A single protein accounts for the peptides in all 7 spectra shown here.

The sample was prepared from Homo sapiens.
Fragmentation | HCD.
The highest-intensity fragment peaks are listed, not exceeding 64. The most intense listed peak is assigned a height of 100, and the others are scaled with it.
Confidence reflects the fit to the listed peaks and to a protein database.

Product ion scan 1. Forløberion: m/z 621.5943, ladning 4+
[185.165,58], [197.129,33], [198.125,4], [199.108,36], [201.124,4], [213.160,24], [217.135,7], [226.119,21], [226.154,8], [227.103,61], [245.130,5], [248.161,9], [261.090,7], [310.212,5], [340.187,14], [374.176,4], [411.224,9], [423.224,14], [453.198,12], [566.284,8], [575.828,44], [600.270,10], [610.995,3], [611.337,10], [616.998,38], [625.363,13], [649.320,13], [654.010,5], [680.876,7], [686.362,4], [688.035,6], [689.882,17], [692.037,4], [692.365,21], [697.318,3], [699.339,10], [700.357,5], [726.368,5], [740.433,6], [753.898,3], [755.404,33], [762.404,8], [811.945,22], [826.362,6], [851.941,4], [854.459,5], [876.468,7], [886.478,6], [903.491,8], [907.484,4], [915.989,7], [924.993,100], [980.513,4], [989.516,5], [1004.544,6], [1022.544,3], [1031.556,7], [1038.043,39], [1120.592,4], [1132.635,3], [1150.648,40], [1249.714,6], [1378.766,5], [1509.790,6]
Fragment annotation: y2 (248.16) | y3 (411.22) | y5 (611.34) | y6 (726.37) | y7 (854.46) | y10 (1150.65) | y10++ (575.83) | y11 (1249.71) | y11++ (625.36) | y12 (1378.77) | y12++ (689.88) | y13 (1509.79) | y13++ (755.40) | y14++ (811.95) | y15++ (876.47) | y16++ (924.99) | y16+++ (617.00) | y17++ (989.52) | y18++ (1038.04) | y18+++ (692.37) | b2 (213.16) | b3 (310.21) | y8-H2O (907.48) | y10-H2O (1132.64) | y12-H2O++ (680.88) | y16-H2O++ (915.99) | y17-H2O++ (980.51) | a2 (185.17) | int(PV) (197.13) | int(PQ[+0.9840]-CO) (199.11) | int(TV) (201.12) | int(PK) (226.15) | int(PQ[+0.9840]) (227.10) | int(IM) (245.13) | int(ME) (261.09) | int(PEI) (340.19) | int(EIM) (374.18) | int(PVPQ[+0.9840]) (423.22) | int(PQ[+0.9840]PE) (453.20) | int(PQ[+0.9840]PEI) (566.28) | int(PEIME) (600.27) | int(PVPQ[+0.9840]PE) (649.32) | int(PQ[+0.9840]PEIM) (697.32) | int(PEIMEV) (699.34)
Best match: VLPVPQ[+0.9840]PEIMEVPKAKDTVYTK, probability 99%

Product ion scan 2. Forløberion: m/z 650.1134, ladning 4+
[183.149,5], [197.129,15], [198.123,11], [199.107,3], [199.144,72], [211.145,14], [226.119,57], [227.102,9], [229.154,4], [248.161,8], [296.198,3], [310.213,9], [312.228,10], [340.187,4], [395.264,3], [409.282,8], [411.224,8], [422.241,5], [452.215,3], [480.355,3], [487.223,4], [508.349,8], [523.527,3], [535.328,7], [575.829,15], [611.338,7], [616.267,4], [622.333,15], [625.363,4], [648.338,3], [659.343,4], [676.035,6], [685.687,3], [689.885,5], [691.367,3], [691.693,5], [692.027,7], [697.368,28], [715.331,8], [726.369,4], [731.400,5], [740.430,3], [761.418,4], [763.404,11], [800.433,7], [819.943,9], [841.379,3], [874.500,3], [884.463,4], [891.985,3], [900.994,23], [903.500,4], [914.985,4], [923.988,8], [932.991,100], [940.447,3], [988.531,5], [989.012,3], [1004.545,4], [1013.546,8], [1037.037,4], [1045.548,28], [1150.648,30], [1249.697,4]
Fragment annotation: y2 (248.16) | y3 (411.22) | y5 (611.34) | y6 (726.37) | y10 (1150.65) | y10++ (575.83) | y11++ (625.36) | y12++ (689.89) | y13++ (763.40) | y14++ (819.94) | y15++ (884.46) | y16++ (932.99) | y16+++ (622.33) | y18++ (1045.55) | y18+++ (697.37) | y21+++ (800.43) | b2 (199.14) | b3 (312.23) | b4 (409.28) | b5 (508.35) | y13-CH4SO++ (731.40) | y16-CH4SO++ (900.99) | y16-H2O++ (923.99) | y18-CH4SO++ (1013.55) | y18-NH3++ (1037.04) | a5 (480.36) | int(LP-CO) (183.15) | int(PV) (197.13) | int(PQ-CO) (198.12) | int(PE-CO) (199.11) | int(LP) (211.15) | int(PQ) (226.12) | int(PE) (227.10) | int(VLP) (310.21) | int(PEI) (340.19) | int(PVPQ) (422.24) | int(PQPE) (452.22) | int(PEIM[+15.9949]) (487.22) | int(PEIM[+15.9949]E) (616.27) | int(PVPQPE) (648.34) | int(PEIM[+15.9949]EV) (715.33)
Best match: VVLPVPQPEIM[+15.9949]EVPKAKDTVYTK, probability 99%

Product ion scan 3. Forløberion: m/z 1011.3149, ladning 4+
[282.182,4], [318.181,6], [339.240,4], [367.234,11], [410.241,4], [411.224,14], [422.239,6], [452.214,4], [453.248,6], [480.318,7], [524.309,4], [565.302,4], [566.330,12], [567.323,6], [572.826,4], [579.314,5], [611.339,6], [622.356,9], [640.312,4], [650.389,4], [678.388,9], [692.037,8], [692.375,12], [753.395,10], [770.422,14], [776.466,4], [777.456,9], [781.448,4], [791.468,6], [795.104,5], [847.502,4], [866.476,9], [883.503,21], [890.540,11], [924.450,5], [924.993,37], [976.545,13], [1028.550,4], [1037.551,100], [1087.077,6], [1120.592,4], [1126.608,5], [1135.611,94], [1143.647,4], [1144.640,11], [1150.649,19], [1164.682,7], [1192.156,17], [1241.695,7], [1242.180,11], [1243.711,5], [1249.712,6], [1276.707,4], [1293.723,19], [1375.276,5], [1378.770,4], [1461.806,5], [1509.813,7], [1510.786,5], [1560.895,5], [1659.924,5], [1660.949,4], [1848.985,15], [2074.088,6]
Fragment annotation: y3 (411.22) | y5 (611.34) | y10 (1150.65) | y11 (1249.71) | y12 (1378.77) | y13 (1509.81) | y16 (1848.99) | y16++ (924.99) | y18 (2074.09) | y18++ (1037.55) | y18+++ (692.04) | y19++ (1087.08) | y20++ (1135.61) | y21++ (1192.16) | y21+++ (795.10) | y22++ (1241.70) | y25++ (1375.28) | b3 (318.18) | b7 (770.42) | b8 (883.50) | b11 (1164.68) | b12 (1293.72) | b14 (1461.81) | b15 (1560.90) | b16 (1659.92) | b32+++ (1144.64) | y10-NH3++ (567.32) | y18-H2O++ (1028.55) | y20-H2O++ (1126.61) | b6-NH3 (640.31) | b7-NH3 (753.40) | b8-NH3 (866.48) | b12-NH3 (1276.71) | int(PLA) (282.18) | int(PAVV) (367.23) | int(PVPQ) (422.24) | int(PQPE) (452.21) | int(LPQN) (453.25) | int(PAVVL) (480.32) | int(PQPEI) (565.30) | int(PQNIL) (566.33) | int(PLAQ[+0.9840]PA) (579.31) | y18+++ isotope (692.38)
Best match: GFLPQNILPLAQ[+0.9840]PAVVLPVPQPEIMEVPKAKDTVYTK, probability 99%

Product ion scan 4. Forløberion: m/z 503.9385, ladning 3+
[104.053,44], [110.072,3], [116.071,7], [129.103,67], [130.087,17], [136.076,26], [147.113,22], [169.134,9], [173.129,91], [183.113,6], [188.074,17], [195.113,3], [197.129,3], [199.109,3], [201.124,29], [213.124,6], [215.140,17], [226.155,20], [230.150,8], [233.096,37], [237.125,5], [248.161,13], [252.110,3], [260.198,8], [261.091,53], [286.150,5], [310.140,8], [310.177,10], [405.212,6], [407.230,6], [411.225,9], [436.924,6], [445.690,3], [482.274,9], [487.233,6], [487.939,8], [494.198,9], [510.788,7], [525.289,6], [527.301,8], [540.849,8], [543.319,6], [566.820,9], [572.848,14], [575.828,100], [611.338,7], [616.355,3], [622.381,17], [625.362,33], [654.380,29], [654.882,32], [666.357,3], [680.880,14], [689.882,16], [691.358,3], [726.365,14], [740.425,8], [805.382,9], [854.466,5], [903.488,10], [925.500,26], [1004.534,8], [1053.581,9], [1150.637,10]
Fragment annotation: y1 (147.11) | y2 (248.16) | y3 (411.23) | y5 (611.34) | y6 (726.37) | y7 (854.47) | y8 (925.50) | y9++ (527.30) | y10 (1150.64) | y10++ (575.83) | y11++ (625.36) | y12++ (689.88) | b2 (261.09) | y1-H2O (129.10) | y1-NH3 (130.09) | y2-H2O (230.15) | y2-NH3++ (116.07) | y10-H2O++ (566.82) | y11-H2O++ (616.36) | y12-H2O++ (680.88) | a2 (233.10) | int(VP-CO) (169.13) | int(TV-CO) (173.13) | int(TV-H2O) (183.11) | int(VP) (197.13) | int(TV) (201.12) | int(PK) (226.16) | Imm-M (104.05) | Imm-Y (136.08)
Best match: MEVPKAKDTVYTK, probability 99%

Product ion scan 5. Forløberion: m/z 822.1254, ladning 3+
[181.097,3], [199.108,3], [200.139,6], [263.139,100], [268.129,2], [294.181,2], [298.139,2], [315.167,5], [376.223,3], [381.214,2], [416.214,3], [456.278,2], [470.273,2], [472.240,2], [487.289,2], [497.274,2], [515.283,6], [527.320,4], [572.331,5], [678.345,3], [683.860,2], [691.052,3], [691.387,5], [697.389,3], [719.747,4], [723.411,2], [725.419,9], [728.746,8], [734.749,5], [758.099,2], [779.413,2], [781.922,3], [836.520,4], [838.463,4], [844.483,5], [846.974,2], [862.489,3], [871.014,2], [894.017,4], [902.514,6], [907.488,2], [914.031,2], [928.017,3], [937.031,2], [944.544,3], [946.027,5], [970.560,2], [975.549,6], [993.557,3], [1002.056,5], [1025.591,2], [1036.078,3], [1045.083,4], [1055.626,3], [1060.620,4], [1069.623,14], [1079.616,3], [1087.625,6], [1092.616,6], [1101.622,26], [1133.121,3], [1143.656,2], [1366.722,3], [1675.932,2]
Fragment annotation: y2 (263.14) | y3 (376.22) | y16++ (894.02) | y17++ (975.55) | y20++ (1133.12) | b2 (200.14) | b3 (315.17) | b4 (416.21) | b5 (515.28) | b6 (678.35) | b8 (907.49) | b12 (1366.72) | b12++ (683.86) | b14++ (781.92) | b15 (1675.93) | b15++ (838.46) | b16++ (902.51) | b17++ (946.03) | b19++ (1045.08) | b20++ (1101.62) | b3-NH3 (298.14) | b5-H2O (497.27) | b17-H2O++ (937.03) | b19-H2O++ (1036.08) | b20-H2O++ (1092.62) | a5 (487.29) | int(PT-H2O) (181.10) | int(PT) (199.11)
Best match: AKDTVYTKGRVM[+15.9949]PVLKSPTIPF, probability 99%

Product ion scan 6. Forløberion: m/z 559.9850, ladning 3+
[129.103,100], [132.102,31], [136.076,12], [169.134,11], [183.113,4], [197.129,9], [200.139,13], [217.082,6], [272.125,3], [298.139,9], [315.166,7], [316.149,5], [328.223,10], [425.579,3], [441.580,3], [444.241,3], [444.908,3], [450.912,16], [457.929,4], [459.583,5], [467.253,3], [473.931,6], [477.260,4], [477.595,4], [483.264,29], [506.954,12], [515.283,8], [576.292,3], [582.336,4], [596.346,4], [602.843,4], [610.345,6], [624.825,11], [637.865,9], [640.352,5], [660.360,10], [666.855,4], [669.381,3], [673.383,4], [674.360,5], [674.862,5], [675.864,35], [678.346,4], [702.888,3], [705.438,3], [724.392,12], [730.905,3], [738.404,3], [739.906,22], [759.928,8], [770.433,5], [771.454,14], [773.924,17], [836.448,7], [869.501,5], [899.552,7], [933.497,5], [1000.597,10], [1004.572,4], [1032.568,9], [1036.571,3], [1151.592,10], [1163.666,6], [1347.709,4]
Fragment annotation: y1 (132.10) | y3 (328.22) | y7 (771.45) | y8 (899.55) | y9 (1000.60) | y10 (1163.67) | y10++ (582.34) | y13++ (739.91) | b2 (200.14) | b3 (315.17) | b5 (515.28) | b6 (678.35) | b11++ (610.35) | b12++ (675.86) | b13++ (724.39) | b14++ (773.92) | y12-H2O++ (673.38) | y13-H2O++ (730.91) | b2-NH3 (183.11) | b3-NH3 (298.14) | b12-H2O++ (666.86) | int(PV-CO) (169.13) | int(PV) (197.13) | int(DT) (217.08) | int(DTV) (316.15) | int(GRVM) (444.24) | Imm-Y (136.08)
Best match: AKDTVYTKGRVMPVL, probability 99%

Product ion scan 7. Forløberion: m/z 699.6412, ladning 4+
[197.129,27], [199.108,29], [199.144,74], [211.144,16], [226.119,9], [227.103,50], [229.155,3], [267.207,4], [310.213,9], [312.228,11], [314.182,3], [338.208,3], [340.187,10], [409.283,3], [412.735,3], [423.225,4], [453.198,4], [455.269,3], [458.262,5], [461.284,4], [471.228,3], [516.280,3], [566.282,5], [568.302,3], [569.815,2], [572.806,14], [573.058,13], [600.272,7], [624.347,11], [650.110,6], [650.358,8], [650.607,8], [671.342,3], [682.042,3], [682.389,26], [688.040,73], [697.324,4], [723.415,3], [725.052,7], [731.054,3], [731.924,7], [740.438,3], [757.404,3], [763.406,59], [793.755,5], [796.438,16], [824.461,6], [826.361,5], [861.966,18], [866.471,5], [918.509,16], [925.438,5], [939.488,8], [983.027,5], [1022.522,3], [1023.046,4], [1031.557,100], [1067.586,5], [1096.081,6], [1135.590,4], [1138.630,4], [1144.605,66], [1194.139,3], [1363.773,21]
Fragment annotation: y4 (461.28) | y5 (624.35) | y6 (723.42) | y7 (824.46) | y7++ (412.74) | y8 (939.49) | y9 (1067.59) | y10 (1138.63) | y10++ (569.82) | y12 (1363.77) | y12++ (682.39) | y13++ (731.92) | y14++ (796.44) | y15++ (861.97) | y16++ (918.51) | y17++ (983.03) | y18++ (1031.56) | y18+++ (688.04) | y19++ (1096.08) | y19+++ (731.05) | y20++ (1144.61) | y20+++ (763.41) | y21++ (1194.14) | y23+++ (866.47) | y23++++ (650.11) | b2 (199.14) | b3 (312.23) | b4 (409.28) | y18-NH3++ (1023.05) | y20-H2O++ (1135.59) | int(PV) (197.13) | int(PQ[+0.9840]-CO) (199.11) | int(LP) (211.14) | int(PQ[+0.9840]) (227.10) | int(VLP) (310.21) | int(PEI) (340.19) | int(PVPQ[+0.9840]) (423.23) | int(PQ[+0.9840]PE) (453.20) | int(PEIM) (471.23) | int(PQ[+0.9840]PEI) (566.28) | int(PEIME) (600.27) | int(PQ[+0.9840]PEIM) (697.32) | y23++++ isotope (650.36) | y23++++ 2nd isotope (650.61)
Best match: VVLPVPQ[+0.9840]PEIMEVPKAKDTVYTKGR, probability 99%

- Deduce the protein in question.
  Beta-casein (CSN2, P05814).

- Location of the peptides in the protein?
  GFLPQNILPLAQPAVVLPVPQPEIMEVPKAKDTVYTK (75-111), VVLPVPQPEIMEVPKAKDTVYTK (89-111), VVLPVPQPEIMEVPKAKDTVYTKGR (89-113), VLPVPQPEIMEVPKAKDTVYTK (90-111), MEVPKAKDTVYTK (99-111), AKDTVYTKGRVMPVL (104-118), AKDTVYTKGRVMPVLKSPTIPF (104-125).

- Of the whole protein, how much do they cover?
  Of 226 residues, they cover 51 (23%).